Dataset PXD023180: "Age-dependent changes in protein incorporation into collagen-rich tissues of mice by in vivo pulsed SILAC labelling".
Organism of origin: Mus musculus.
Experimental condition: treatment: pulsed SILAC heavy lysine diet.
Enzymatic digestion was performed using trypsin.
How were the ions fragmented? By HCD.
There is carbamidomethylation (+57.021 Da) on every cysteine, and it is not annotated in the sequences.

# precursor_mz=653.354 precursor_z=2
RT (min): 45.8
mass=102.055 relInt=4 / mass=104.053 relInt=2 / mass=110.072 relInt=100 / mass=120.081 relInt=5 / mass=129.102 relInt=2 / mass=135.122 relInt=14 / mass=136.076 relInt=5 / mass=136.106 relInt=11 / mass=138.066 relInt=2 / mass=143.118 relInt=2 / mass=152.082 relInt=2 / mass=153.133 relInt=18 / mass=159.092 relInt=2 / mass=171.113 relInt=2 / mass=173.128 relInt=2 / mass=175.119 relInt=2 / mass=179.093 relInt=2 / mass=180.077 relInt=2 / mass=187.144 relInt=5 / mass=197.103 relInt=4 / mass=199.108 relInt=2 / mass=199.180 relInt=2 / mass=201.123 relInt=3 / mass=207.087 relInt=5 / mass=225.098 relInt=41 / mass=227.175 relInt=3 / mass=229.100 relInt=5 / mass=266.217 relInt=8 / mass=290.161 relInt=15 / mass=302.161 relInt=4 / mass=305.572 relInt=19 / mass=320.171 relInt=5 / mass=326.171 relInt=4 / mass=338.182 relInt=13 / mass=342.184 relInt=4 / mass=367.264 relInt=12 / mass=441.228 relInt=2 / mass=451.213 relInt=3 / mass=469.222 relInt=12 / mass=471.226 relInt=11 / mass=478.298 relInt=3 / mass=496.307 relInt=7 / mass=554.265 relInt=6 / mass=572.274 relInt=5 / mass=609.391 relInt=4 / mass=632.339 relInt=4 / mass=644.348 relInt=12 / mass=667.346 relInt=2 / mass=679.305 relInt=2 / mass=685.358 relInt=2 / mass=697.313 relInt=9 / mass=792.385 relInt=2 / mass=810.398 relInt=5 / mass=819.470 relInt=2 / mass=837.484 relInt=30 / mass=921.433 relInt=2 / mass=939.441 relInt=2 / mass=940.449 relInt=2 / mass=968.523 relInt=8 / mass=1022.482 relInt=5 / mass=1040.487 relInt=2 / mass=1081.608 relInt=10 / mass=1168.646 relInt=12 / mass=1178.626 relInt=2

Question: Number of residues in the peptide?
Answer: 11 residues in total.

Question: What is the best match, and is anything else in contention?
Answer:
  HSLMPMLETLK(+6) (very high)

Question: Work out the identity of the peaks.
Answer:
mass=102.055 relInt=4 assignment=imm(E) / mass=104.053 relInt=2 assignment=imm(M) / mass=110.072 relInt=100 assignment=imm(H) / mass=120.081 relInt=5 assignment=? / mass=129.102 relInt=2 assignment=? / mass=135.122 relInt=14 assignment=y1-H2O / mass=136.076 relInt=5 assignment=? / mass=136.106 relInt=11 assignment=y1-NH3 / mass=138.066 relInt=2 assignment=? / mass=143.118 relInt=2 assignment=? / mass=152.082 relInt=2 assignment=? / mass=153.133 relInt=18 assignment=y1 / mass=159.092 relInt=2 assignment=? / mass=171.113 relInt=2 assignment=? / mass=173.128 relInt=2 assignment=internal SL-CO / mass=175.119 relInt=2 assignment=? / mass=179.093 relInt=2 assignment=? / mass=180.077 relInt=2 assignment=? / mass=187.144 relInt=5 assignment=? / mass=197.103 relInt=4 assignment=a2 / mass=199.108 relInt=2 assignment=? / mass=199.180 relInt=2 assignment=? / mass=201.123 relInt=3 assignment=internal SL / mass=207.087 relInt=5 assignment=b2-H2O / mass=225.098 relInt=41 assignment=b2 / mass=227.175 relInt=3 assignment=? / mass=229.100 relInt=5 assignment=internal MP / mass=266.217 relInt=8 assignment=y2 / mass=290.161 relInt=15 assignment=? / mass=302.161 relInt=4 assignment=? / mass=305.572 relInt=19 assignment=? / mass=320.171 relInt=5 assignment=b3-H2O / mass=326.171 relInt=4 assignment=? / mass=338.182 relInt=13 assignment=b3 / mass=342.184 relInt=4 assignment=internal LMP / mass=367.264 relInt=12 assignment=y3 / mass=441.228 relInt=2 assignment=a4 / mass=451.213 relInt=3 assignment=b4-H2O / mass=469.222 relInt=12 assignment=b4 / mass=471.226 relInt=11 assignment=internal PMLE / mass=478.298 relInt=3 assignment=y4-H2O / mass=496.307 relInt=7 assignment=y4 / mass=554.265 relInt=6 assignment=? / mass=572.274 relInt=5 assignment=internal PMLET / mass=609.391 relInt=4 assignment=y5 / mass=632.339 relInt=4 assignment=? / mass=644.348 relInt=12 assignment=precursor-H2O(2+) / mass=667.346 relInt=2 assignment=? / mass=679.305 relInt=2 assignment=b6-H2O / mass=685.358 relInt=2 assignment=internal PMLETL / mass=697.313 relInt=9 assignment=b6 / mass=792.385 relInt=2 assignment=b7-H2O / mass=810.398 relInt=5 assignment=b7 / mass=819.470 relInt=2 assignment=y7-H2O / mass=837.484 relInt=30 assignment=y7 / mass=921.433 relInt=2 assignment=b8-H2O / mass=939.441 relInt=2 assignment=b8 / mass=940.449 relInt=2 assignment=b8 M+1 / mass=968.523 relInt=8 assignment=y8 / mass=1022.482 relInt=5 assignment=b9-H2O / mass=1040.487 relInt=2 assignment=b9 / mass=1081.608 relInt=10 assignment=y9 / mass=1168.646 relInt=12 assignment=y10 / mass=1178.626 relInt=2 assignment=?

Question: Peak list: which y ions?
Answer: y1, y2, y3, y4, y5, y7, y8, y9 and y10.